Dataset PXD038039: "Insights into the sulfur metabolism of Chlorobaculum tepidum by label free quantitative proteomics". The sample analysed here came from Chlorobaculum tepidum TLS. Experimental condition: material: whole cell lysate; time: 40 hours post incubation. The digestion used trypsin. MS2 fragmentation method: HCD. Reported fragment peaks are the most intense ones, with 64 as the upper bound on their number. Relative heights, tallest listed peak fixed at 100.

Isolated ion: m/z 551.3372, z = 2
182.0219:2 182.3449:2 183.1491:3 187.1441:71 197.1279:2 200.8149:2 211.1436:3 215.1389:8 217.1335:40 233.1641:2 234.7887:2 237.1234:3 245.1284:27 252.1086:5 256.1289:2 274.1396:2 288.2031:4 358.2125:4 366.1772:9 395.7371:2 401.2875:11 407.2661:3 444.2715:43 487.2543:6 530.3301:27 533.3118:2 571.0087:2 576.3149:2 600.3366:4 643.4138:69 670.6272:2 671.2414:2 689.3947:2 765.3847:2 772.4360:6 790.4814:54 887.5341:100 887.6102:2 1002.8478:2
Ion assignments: 288.2031 [y2 +LR], 401.2875 [y3 +L], 530.3301 [y4 +E], 643.4138 [y5 +I], 790.4814 [y6 +F], 887.5341 [y7 +P], 444.2715 [y7²⁺], 215.1389 [b2 +TI], 197.1279 [b2-H2O], 187.1441 [a2], 183.1491 [int. IP-CO], 211.1436 [int. IP], 217.1335 [int. PF-CO], 245.1284 [int. PF], 358.2125 [int. IPF], 487.2543 [int. PFIE], 600.3366 [int. PFIEL]
Plausible peptides:
* TIPFIELLR, very high
Modified residues: none
Chemical formula: C53H88N12O13
Mass error: +0.4 ppm
Backbone bonds with an ion: 6 of 8
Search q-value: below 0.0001
Precursor neutral mass: 1100.660 Da